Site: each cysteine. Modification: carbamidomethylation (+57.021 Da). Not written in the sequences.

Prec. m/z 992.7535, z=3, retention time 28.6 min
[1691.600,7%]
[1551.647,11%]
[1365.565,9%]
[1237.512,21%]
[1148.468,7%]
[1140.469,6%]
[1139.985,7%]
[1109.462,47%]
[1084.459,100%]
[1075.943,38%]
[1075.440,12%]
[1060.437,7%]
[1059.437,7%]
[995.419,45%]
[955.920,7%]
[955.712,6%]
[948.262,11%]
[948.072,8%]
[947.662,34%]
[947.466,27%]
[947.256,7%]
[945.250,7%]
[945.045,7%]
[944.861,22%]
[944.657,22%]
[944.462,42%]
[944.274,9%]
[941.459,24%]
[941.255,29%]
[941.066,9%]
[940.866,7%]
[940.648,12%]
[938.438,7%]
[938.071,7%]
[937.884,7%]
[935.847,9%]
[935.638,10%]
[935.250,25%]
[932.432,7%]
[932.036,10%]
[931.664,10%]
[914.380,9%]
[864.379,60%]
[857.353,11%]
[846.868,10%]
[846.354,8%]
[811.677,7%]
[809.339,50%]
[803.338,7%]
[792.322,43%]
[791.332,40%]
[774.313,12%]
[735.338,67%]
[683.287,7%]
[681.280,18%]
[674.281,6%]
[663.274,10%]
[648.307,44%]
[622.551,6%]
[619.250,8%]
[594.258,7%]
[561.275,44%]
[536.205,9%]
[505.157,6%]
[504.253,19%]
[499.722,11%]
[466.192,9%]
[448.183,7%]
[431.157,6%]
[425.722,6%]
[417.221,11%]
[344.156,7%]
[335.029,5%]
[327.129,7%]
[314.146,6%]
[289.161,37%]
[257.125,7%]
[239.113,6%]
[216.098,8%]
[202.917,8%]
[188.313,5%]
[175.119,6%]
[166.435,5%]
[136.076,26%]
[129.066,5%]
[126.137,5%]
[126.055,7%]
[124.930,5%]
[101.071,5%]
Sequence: QSSYSQQPYNNQGQ(deam)QQNMESSGSQGGR
Probability: 0.45
Competing matches: QSSYSQQPYNN(deam)QGQQQNMESSGSQGGR - 0.15; QSSYSQQPYN(deam)NQGQQQNMESSGSQGGR - 0.15; QSSYSQQPYNNQGQQ(deam)QNMESSGSQGGR - 0.10
Same sequence; the site is what is uncertain.
Organism: Homo sapiens; Measured neutral mass: 2975.239 Da
Ion assignments (best match): y20(2+) at 1084.46 | y8 at 735.34 | y9 at 864.38 | b7 at 809.34 | y11 at 1109.46 | y10 at 995.42 | y7 at 648.31 | y6 at 561.28 | b7-NH3 at 792.32 | b7-H2O at 791.33 | y20-NH3(2+) at 1075.94 | y3 at 289.16 | immonium Y at 136.08 | y12 at 1237.51 | y5 at 504.25 | b6 at 681.28 | y20-H2O(2+) at 1075.44 | y15 at 1551.65 | y4 at 417.22 | b6-H2O at 663.27 | y13 at 1365.57 | b4 at 466.19 | b5-NH3 at 536.21 | b2 at 216.10 | y9-H2O at 846.35 | internal SQQ at 344.16 | y13(2+) at 683.29 | b4-H2O at 448.18 | internal QQ at 257.13 | y21-NH3(2+) at 1139.99 | y21(2+) at 1148.47 | y1 at 175.12 | y13-H2O(2+) at 674.28 | a1 at 101.07

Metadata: The specimen is from Homo sapiens. Experimental condition: strain: HEK293T; medium: DMEM with 10% fetal calf serum and 2 mM glutamine; method: Q Exactive, HCD, label-free. The peptides result from digestion with trypsin. The method of fragmentation was HCD.